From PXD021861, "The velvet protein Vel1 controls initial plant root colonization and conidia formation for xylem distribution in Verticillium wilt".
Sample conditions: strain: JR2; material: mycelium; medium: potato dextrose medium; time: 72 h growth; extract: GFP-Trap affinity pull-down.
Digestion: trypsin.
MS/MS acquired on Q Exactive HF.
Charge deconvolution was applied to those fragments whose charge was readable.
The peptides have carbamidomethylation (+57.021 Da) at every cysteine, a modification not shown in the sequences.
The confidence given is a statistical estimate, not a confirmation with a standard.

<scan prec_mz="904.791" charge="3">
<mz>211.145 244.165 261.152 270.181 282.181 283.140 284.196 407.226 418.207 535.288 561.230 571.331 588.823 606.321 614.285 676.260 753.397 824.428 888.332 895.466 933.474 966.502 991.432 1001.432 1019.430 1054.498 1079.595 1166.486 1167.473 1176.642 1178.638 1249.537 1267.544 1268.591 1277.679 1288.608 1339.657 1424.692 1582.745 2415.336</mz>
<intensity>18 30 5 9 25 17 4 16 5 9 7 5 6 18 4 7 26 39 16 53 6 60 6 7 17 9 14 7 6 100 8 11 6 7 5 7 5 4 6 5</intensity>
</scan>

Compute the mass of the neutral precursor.
First m/z − 1.00728, then × 3: 2711.351 Da.

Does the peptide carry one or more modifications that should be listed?
No modifications to list.

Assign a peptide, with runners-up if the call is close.
GIVPGQYDDETLFTPLAAAFAQYPK [confident]

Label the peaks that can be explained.
y2 +PK = 244.165; y3 +Y = 407.226; y4 +Q = 535.288; y5 +A = 606.321; y6 +F = 753.397; y7 +A = 824.428; y8 +A = 895.466; y9 +A = 966.502; y10 +L = 1079.595; y11 +P = 1176.642; y11 2+ = 588.823; y12 +T = 1277.679; b3 +GIV = 270.181; b12 = 1288.608; y17-NH3 2+ = 933.474; internal PL = 211.145; internal PLA = 282.181; internal PGQ = 283.140; internal AFAQ = 418.207; internal PGQYD = 561.230; internal PGQYDD = 676.260

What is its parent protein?
FAD/NAD(P)-binding domain-containing protein (BJF96_g5987, A0A2J8EHF6), residues 52 to 76.